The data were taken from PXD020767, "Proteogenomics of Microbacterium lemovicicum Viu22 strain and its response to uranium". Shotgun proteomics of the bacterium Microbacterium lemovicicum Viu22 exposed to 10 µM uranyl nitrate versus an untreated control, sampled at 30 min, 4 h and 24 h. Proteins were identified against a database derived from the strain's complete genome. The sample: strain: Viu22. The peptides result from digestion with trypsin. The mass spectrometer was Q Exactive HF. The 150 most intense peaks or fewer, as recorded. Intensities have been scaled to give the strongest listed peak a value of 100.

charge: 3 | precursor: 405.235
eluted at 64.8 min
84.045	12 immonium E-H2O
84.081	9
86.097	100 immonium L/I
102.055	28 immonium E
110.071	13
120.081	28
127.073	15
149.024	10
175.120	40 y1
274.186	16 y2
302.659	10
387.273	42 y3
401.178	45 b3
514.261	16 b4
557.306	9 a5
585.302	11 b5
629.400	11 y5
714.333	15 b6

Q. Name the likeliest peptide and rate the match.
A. RDELAEIIVR (high, 99%)

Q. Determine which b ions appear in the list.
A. b3, b4, b5 and b6.

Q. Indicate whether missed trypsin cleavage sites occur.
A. 1: after R1.

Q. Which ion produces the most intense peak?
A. At m/z 86.097 the ion is immonium L/I, which denotes the immonium ion of leucine or isoleucine.

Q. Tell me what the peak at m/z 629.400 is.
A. The peak at m/z 629.400 is the ion y5, which here means the last 5 residues (EIIVR), charge 1+.